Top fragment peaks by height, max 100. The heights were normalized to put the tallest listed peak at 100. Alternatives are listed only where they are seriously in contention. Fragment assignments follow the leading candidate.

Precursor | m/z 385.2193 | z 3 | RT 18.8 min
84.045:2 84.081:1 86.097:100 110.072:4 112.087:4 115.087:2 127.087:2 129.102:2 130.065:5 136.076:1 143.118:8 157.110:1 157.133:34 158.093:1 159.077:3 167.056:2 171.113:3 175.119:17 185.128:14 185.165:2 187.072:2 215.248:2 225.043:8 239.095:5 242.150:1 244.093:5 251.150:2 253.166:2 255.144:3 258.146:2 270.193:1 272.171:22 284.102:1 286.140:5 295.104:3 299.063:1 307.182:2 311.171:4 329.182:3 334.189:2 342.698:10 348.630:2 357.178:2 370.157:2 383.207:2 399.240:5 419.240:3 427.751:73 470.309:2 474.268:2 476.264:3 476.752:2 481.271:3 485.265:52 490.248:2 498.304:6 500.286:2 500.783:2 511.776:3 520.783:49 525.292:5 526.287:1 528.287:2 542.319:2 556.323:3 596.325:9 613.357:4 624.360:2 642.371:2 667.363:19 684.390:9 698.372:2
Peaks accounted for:
* 175.119 = y1
* 272.171 = y2
* 542.319 = y4
* 613.357 = y5
* 307.182 = y5 2+
* 684.390 = y6
* 342.698 = y6 2+
* 399.240 = y7 2+
* 427.751 = y8 2+
* 485.265 = y9 2+
* 520.783 = y10 2+
* 185.128 = b2
* 357.178 = b4
* 157.110 = y1-H2O
* 158.093 = y1-NH3
* 255.144 = y2-NH3
* 525.292 = y4-NH3
* 596.325 = y5-NH3
* 667.363 = y6-NH3
* 334.189 = y6-NH3 2+
* 419.240 = y8-NH3 2+
* 476.264 = y9-H2O 2+
* 476.752 = y9-NH3 2+
* 511.776 = y10-H2O 2+
* 157.133 = a2
* 329.182 = a4
* 143.118 = int GI-CO
* 159.077 = int AD-CO
* 171.113 = int GI
* 187.072 = int AD
* 242.150 = int GIA
* 244.093 = int ADG
* 286.140 = int DGI
* 86.097 = immonium L/I
* 112.087 = immonium R-NH3
Suggested sequence: LADGIAANRPR
Estimated confidence: firm
Mods: none | Molecular formula: C48H84N18O15 | Share of listed intensity explained: 84% | Cleavages seen: 9 of 10 | Source protein: Uncharacterized protein (FRAAL2787, Q0RM21) | Measured neutral mass: 1152.636 Da | Stretches of unproven order: N8-R9

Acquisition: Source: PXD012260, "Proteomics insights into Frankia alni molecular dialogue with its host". Organism: Frankia alni ACN14a. The sample: strain: ACN14a. Protease for the digest: trypsin. Spectrometer: Q Exactive.